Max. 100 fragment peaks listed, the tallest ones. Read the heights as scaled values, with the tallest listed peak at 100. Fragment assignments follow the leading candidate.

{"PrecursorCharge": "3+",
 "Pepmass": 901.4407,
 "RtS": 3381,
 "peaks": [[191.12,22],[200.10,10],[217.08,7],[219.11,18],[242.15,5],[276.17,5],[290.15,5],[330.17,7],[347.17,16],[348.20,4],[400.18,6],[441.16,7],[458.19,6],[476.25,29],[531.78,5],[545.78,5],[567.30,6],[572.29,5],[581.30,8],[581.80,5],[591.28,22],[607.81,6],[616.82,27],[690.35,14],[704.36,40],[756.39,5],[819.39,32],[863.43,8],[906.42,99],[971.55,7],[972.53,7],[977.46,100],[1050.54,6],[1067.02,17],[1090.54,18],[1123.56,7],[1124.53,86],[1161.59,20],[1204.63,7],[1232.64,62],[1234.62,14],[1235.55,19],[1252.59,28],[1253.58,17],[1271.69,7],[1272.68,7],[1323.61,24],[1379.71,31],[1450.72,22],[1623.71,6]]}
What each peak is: 977.46 b8, 906.42 y8, 1124.53 y10, 1232.64 b11, 704.36 y6, 819.39 y7, 1379.71 b12, 476.25 y4, 1252.59 y11, 616.82 b11 2+, 1323.61 y12, 591.28 y5, 191.12 internal AF-CO, 1450.72 b13, 1161.59 b10, 1235.55 y11-NH3, 219.11 internal AF, 1090.54 b9, 347.17 internal FAQ, 690.35 b12 2+, 1234.62 y22-H2O 2+, 200.10 internal AQ, 581.30 b10 2+, 863.43 b15 2+, 217.08 b2, 1204.63 a11, 330.17 b3, 607.81 b11-H2O 2+, 545.78 b9 2+, 572.29 b10-H2O 2+, 290.15 internal AAF, 276.17 y2
Candidate: TDLAQYRELAAFAQFASDLDEATR
Estimated confidence: 99%
PTMs: none
Elemental formula: C118H180N32O41
Theoretical neutral mass: 2701.2984 Da
Mass error: +0.7 ppm
Bonds covered: 16 of 23
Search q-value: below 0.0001
Residues the ladder does not order: T1-D2, A4-E8, E21-A22, T23-R24

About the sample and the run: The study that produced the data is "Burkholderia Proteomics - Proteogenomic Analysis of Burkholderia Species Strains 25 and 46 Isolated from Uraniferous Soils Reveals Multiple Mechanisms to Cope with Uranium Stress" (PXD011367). The sample analysed here came from Burkholderia sp. H5.7(2011). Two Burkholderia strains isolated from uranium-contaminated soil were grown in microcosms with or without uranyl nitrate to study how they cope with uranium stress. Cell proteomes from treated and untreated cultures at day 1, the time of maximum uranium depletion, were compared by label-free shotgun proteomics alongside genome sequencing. The sample: strain: SRS-46; genome: SAMN08567954; material: cells; treatment: untreated (no uranium); dose: 0 µM uranium; time: 1 day; medium: 4 M medium with 0.04% yeast extract. The digestion used trypsin. Measured on Q Exactive.